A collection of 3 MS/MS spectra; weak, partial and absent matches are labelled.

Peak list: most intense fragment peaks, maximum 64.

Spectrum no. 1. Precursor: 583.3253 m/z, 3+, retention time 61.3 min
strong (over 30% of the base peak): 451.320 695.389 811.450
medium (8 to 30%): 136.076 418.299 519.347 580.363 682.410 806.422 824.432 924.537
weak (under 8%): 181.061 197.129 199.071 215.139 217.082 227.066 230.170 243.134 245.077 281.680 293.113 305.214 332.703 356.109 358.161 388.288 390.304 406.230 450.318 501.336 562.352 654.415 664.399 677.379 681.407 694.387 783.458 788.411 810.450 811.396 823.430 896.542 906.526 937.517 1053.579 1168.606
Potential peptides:
#1 [+304.2071]-LTYEIEDEK[+304.2071] (confidence 0.99)
Monoisotopic mass: 1746.9537 Da
Error: +0.2 ppm
Bonds covered: 8 of 8
Measured neutral mass: 1746.954 Da
Marked peaks:
* 451.320 = y1
* 580.363 = y2
* 695.389 = y3
* 824.432 = y4
* 937.517 = y5
* 418.299 = b1
* 519.347 = b2
* 682.410 = b3
* 811.450 = b4
* 924.537 = b5
* 1053.579 = b6
* 1168.606 = b7
* 562.352 = y2-18
* 281.680 = y2-18^2
* 677.379 = y3-18
* 806.422 = y4-18
* 501.336 = b2-18
* 664.399 = b3-18
* 906.526 = b5-18
* 390.304 = a1
* 654.415 = a3
* 783.458 = a4
* 896.542 = a5
* 215.139 = int(EI-28)
* 217.082 = int(ED-28)
* 227.066 = int(ED-18)
* 243.134 = int(EI)
* 245.077 = int(ED)
* 293.113 = int(YE)
* 358.161 = int(IED)
* 136.076 = immonium Y
* 305.214 = whole tag

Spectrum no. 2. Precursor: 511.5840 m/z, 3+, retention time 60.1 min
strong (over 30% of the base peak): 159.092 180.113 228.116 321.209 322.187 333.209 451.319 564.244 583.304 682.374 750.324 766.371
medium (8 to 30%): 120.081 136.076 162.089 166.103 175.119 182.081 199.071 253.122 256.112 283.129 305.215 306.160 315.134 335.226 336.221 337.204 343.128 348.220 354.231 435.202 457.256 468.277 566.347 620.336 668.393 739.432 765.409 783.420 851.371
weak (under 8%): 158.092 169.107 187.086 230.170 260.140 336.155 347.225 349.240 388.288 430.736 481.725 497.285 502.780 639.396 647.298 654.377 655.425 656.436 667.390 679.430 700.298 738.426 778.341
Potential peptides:
#1 [+304.2071]-YDVTWEEMR (confidence 0.99)
Monoisotopic mass: 1531.7302 Da
Error: +0.0 ppm
Bonds covered: 8 of 8
Measured neutral mass: 1531.730 Da
Marked peaks:
* 175.119 = y1
* 306.160 = y2
* 435.202 = y3
* 564.244 = y4
* 750.324 = y5
* 851.371 = y6
* 468.277 = b1
* 583.304 = b2
* 682.374 = b3
* 783.420 = b4
* 158.092 = y1-17
* 765.409 = b4-18
* 654.377 = a3
* 136.076 = immonium Y
* 159.092 = immonium W
* 305.215 = whole tag

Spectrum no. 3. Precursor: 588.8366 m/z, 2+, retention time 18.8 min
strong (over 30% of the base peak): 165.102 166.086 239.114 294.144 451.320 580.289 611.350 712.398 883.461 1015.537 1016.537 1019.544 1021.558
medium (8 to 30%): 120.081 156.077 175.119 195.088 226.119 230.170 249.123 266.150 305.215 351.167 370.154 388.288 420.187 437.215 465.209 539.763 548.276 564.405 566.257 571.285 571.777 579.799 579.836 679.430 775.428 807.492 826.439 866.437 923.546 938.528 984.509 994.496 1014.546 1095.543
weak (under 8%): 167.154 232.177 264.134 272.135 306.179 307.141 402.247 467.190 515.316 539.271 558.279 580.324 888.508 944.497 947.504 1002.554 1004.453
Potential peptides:
#1 [+304.2071]-ANGVEINR (confidence 0.50)
Measured neutral mass: 1175.659 Da
Marked peaks:
* 175.119 = y1
* 402.247 = y3
* 266.150 = y4^2
* 775.428 = b5
* 888.508 = b6
* 1002.554 = b7
* 272.135 = y2-17
* 579.836 = p-18^2
* 580.324 = p-17^2
* 305.215 = whole tag

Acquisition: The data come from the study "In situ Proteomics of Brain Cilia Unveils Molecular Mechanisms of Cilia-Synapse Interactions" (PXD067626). This one is from Mus musculus. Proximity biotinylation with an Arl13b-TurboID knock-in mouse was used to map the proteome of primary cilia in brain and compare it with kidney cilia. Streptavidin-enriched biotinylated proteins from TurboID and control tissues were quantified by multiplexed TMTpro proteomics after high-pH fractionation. The sample: extract: streptavidin-enriched biotinylated proteins; fraction: fraction 3. Digestion protease: trypsin. Dissociation method: HCD.